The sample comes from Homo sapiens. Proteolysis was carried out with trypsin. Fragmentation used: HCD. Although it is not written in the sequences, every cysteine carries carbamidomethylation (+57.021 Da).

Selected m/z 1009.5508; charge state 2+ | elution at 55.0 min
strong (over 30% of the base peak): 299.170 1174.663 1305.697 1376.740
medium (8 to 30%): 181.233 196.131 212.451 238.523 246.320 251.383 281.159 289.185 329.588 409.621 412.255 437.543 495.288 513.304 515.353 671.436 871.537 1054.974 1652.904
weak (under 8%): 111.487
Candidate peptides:
- AVQLTQAMDTSTVGVLLAAK via the M+1 peak (0.90)
Modifications: none | Theoretical neutral mass: 2016.0925 Da | Explained intensity: 72% | Backbone bonds with an ion: 9 of 19 | Protein match: Protein transport protein Sec31A (SEC31A, O94979) | Position in protein: 730-749 | Neutral mass: 2017.087 Da (M+1 peak) | Order not fixed by the main ion series: A1-Q3, D9-V13, G14-V15, A18-K20
Annotation: 281.16 -> b_3-H2O; 289.19 -> y_3; 299.17 -> b_3; 412.26 -> b_4; 495.29 -> b_5-H2O; 513.30 -> b_5; 515.35 -> y_5; 671.44 -> y_7; 1174.66 -> y_12; 1305.70 -> y_13; 1376.74 -> y_14